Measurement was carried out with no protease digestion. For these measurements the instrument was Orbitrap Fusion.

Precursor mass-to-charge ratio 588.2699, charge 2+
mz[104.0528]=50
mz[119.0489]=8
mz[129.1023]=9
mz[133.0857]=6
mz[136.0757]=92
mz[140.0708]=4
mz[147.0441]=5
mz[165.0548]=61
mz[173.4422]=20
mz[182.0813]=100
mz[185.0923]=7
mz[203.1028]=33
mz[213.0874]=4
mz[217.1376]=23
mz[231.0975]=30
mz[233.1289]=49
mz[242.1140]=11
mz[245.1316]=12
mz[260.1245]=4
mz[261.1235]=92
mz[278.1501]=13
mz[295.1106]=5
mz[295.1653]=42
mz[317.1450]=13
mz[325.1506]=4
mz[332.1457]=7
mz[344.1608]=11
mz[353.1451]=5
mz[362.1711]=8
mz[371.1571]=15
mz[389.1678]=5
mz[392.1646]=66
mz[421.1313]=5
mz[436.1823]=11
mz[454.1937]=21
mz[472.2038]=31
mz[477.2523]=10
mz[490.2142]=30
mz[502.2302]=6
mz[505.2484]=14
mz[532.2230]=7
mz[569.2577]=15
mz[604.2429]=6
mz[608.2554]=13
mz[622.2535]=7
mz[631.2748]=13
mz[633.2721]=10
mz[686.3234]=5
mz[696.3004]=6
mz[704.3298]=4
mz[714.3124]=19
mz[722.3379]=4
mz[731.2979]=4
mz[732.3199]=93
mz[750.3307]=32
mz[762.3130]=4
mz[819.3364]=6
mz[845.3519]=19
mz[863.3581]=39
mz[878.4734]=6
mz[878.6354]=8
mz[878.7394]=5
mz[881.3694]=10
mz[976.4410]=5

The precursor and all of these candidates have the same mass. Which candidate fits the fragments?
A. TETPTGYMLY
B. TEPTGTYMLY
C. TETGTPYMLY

Select C (TETGTPYMLY). Matched b and y ion counts: 6 for A, 5 for B and 9 for C.

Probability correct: 99%
Fragment ions:
- 104.0528: M immonium
- 136.0757: Y immonium
- 182.0813: y1
- 203.1028: a2
- 213.0874: b2-H2O
- 217.1376: internal ML-CO
- 231.0975: b2
- 233.1289: internal PY-CO
- 242.1140: internal TGT-H2O
- 245.1316: internal ML
- 260.1245: internal TGT
- 261.1235: internal PY
- 295.1106: internal YM
- 295.1653: y2
- 332.1457: b3
- 344.1608: internal TPY-H2O
- 362.1711: internal TPY
- 371.1571: b4-H2O
- 389.1678: b4
- 392.1646: internal PYM
- 472.2038: b5-H2O
- 490.2142: b5
- 505.2484: internal PYML
- 569.2577: b6-H2O
- 686.3234: y5
- 722.3379: a7
- 732.3199: b7-H2O
- 750.3307: b7
- 863.3581: b8-H2O
- 881.3694: b8
- 976.4410: b9-H2O